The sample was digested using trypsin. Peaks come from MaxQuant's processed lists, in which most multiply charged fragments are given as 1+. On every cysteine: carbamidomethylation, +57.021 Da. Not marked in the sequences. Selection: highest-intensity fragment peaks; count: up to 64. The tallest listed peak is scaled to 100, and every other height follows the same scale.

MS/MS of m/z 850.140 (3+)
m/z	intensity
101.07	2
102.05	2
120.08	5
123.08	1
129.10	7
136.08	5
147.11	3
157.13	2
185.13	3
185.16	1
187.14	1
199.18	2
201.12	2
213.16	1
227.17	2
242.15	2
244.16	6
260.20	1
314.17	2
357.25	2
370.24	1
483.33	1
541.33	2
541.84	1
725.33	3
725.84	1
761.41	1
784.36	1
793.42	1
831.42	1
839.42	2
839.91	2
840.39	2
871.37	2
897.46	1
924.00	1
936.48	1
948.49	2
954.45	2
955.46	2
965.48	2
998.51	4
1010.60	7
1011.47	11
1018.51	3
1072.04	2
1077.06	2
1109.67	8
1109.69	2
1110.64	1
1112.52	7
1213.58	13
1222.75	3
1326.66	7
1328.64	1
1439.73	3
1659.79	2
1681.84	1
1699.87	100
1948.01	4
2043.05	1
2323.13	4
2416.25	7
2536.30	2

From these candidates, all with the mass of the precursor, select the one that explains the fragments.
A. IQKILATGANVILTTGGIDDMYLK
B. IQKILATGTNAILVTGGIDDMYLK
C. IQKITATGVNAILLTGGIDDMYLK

Answer: A
b and y ion matches: 15 for A, 9 for B and 9 for C.

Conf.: firm
Assigned peaks:
* 101.07 = imm(Q)
* 129.10 = y1-H2O
* 136.08 = imm(Y)
* 147.11 = y1
* 242.15 = b2
* 260.20 = y2
* 370.24 = b3
* 483.33 = b4
* 784.36 = y6
* 954.45 = y8
* 1010.60 = b10
* 1011.47 = y9
* 1109.67 = b11
* 1112.52 = y10
* 1213.58 = y11
* 1222.75 = b12
* 1326.66 = y12
* 1439.73 = y13